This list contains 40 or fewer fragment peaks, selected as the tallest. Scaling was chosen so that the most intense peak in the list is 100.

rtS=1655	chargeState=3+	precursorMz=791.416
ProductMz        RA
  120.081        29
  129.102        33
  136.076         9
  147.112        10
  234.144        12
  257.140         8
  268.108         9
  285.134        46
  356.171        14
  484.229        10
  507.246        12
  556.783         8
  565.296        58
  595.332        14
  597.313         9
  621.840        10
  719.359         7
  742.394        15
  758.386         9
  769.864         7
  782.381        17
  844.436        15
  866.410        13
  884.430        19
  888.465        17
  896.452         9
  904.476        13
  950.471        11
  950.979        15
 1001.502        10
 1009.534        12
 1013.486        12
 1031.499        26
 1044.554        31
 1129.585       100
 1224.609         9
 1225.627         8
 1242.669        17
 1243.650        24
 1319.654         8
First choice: FHAQLGETFVLPQGKVQEESK, probability 99%
Mods: none | Chemical formula: C107H166N28O33 | Share of listed intensity explained: 79% | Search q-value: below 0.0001 | Protein match: Tryptophan--tRNA ligase (Celly_1422, F0RHY5) | Location: 163-183 | Organism: Cellulophaga lytica | Precursor neutral mass: 2371.226 Da | Residues whose order the peaks leave open: G6-T8, P12-Q13, G14-K15, V16-E19
Fragment annotation:
* 120.081 = imm(F)
* 129.102 = y1-18
* 147.112 = y1
* 234.144 = y2
* 257.140 = a2
* 285.134 = b2
* 356.171 = b3
* 484.229 = b4
* 507.246 = b9-18^2
* 556.783 = b10-18^2
* 565.296 = y10^2
* 597.313 = b5
* 621.840 = y11^2
* 719.359 = y6
* 742.394 = y20^3
* 866.410 = b8-18
* 884.430 = b8
* 888.465 = y16^2
* 904.476 = y8
* 1013.486 = b9-18
* 1031.499 = b9
* 1044.554 = y19^2
* 1129.585 = y10
* 1225.627 = b11-18
* 1242.669 = y11
* 1243.650 = b11

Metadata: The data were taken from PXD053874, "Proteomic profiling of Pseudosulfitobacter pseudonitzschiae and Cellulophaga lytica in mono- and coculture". Species in the dataset: Cellulophaga lytica and Pseudosulfitobacter pseudonitzschiae. Experimental condition: material: cells from agar colonies; medium: RMAR agar (1.2% agar). The peptides come from proteins digested with trypsin. Spectra from Orbitrap Exploris 480, fragmentation method HCD.